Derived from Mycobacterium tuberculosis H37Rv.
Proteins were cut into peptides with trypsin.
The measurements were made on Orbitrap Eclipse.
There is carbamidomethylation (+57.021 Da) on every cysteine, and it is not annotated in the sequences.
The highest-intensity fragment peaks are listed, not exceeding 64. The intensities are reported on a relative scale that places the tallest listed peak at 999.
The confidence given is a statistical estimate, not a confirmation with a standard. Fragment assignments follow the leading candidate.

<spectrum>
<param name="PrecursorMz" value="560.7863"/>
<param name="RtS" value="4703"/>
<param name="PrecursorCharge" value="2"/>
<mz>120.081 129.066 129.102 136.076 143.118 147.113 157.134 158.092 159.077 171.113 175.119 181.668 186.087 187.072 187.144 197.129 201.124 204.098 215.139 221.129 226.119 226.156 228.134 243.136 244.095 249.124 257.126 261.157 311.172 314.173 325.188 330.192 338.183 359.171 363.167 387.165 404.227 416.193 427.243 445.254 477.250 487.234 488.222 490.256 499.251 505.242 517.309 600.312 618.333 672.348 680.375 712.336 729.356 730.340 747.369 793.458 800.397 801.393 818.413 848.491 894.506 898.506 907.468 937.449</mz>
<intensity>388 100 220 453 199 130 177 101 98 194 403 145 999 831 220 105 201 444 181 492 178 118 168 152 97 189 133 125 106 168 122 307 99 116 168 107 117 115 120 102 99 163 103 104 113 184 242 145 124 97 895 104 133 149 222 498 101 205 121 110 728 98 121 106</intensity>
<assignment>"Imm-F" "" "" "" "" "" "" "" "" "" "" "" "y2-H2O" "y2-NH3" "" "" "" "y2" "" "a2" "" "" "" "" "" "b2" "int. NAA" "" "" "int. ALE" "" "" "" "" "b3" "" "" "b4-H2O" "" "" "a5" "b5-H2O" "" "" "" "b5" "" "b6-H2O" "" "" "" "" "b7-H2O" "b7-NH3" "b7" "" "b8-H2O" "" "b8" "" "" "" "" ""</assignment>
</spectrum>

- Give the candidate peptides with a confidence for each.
  TFNAALEAVQG
Reliability: 99%

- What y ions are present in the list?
  y2.

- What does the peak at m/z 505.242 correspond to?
  Identity of m/z 505.242: b5 - the first 5 residues (TFNAA), charge 1+.